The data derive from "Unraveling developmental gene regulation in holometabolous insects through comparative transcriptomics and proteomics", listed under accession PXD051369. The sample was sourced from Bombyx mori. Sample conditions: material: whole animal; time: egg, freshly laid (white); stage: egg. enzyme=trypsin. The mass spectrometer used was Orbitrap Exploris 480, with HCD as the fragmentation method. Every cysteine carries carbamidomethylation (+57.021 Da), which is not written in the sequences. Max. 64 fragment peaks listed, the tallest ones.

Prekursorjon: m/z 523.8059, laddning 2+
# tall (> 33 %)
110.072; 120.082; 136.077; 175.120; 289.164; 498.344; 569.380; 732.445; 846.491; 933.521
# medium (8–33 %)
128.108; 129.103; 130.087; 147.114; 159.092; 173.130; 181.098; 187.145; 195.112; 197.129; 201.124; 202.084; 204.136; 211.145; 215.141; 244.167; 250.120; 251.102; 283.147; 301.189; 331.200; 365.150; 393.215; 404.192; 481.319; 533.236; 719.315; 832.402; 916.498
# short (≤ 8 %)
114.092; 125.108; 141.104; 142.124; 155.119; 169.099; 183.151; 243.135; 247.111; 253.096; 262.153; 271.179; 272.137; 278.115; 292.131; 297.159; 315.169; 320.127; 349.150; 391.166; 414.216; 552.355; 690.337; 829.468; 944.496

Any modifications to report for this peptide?
None.

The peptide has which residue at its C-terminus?
Arginine (R).

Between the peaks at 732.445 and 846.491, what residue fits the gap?
Observed 114.046, residue mass 114.043, matched to asparagine (N).

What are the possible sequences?
* LSNYAPLIR (confidence 0.99)

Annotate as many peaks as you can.
136.077	immonium Y
141.104	AP-CO internal
169.099	AP internal
173.130	a(2)
175.120	y(1)
183.151	PL-CO internal
201.124	b(2)
202.084	SN internal
211.145	PL internal
250.120	NY-CO internal
271.179	y(2)-NH3
278.115	NY internal
297.159	b(3)-H2O
315.169	b(3)
365.150	SNY internal
481.319	y(4)-NH3
498.344	y(4)
552.355	y(5)-NH3
569.380	y(5)
732.445	y(6)
829.468	y(7)-NH3
846.491	y(7)
916.498	y(8)-NH3
933.521	y(8)

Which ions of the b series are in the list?
b2 and b3.

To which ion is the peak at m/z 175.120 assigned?
Identity of m/z 175.120: y(1) - the last residue (R), charge 1+.

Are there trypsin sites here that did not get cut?
No, none.